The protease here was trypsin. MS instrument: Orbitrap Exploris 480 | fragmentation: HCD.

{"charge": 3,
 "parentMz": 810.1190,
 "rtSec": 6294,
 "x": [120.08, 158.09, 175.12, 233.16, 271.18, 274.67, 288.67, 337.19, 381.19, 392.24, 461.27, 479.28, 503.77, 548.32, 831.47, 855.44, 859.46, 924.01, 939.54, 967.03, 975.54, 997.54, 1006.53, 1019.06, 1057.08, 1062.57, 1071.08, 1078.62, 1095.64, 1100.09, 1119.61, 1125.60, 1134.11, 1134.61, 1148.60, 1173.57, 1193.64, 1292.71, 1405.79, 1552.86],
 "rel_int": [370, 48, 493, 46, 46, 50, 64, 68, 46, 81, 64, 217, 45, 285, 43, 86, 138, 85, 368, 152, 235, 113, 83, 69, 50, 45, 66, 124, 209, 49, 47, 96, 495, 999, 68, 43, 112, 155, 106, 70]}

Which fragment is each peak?
175.12 y1
939.54 y7
1095.64 y8
548.32 y8++
975.54 y15++
1019.06 y16++
392.24 b1
479.28 b2
859.46 b5
1006.53 b6
1119.61 b7
924.01 b13++
997.54 b14++
1071.08 b15++
158.09 y1-NH3
271.18 y2-NH3
1078.62 y8-NH3
1193.64 y9-NH3
1292.71 y10-NH3
1405.79 y11-NH3
1552.86 y12-NH3
967.03 y15-NH3++
461.27 b2-H2O
1062.57 b15-NH3++
831.47 a5
381.19 int PPW
120.08 immonium F

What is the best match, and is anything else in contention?
[TMTpro]-SSPPWFIVDRPFLFFIR (confidence 0.99)

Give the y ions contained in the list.
y1, y7, y8, y15 and y16.